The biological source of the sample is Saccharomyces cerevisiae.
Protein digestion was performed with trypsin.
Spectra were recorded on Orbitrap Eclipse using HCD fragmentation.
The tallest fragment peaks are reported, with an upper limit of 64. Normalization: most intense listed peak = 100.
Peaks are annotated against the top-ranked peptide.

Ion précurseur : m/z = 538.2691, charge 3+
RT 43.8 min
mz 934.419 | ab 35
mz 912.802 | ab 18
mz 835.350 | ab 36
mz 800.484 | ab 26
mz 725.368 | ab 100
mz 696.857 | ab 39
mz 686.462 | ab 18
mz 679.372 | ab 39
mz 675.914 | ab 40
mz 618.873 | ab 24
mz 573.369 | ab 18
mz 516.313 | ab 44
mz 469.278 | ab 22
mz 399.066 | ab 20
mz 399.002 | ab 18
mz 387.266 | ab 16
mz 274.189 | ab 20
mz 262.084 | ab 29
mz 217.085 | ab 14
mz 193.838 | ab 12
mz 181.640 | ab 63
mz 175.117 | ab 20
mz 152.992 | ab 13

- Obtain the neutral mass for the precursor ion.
  The neutral mass is 1611.785 Da, from (m/z − 1.00728) × 3.

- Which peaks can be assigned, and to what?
  175.117 y_1, 274.189 y_2, 387.266 y_3, 516.313 y_4, 679.372 y_5, 696.857 y_11²⁺, 725.368 y_12²⁺, 835.350 b_7, 934.419 b_8

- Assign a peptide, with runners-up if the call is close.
  1. YGLDRDDVYELVR 99%

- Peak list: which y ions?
  y1, y2, y3, y4, y5, y11 and y12.

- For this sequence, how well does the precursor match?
  Calculation gives m/z 538.2704, hence an error of -2.4 ppm.

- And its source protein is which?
  ISWI chromatin-remodeling complex ATPase ISW1 (ISW1, P38144), residues 1007 to 1019.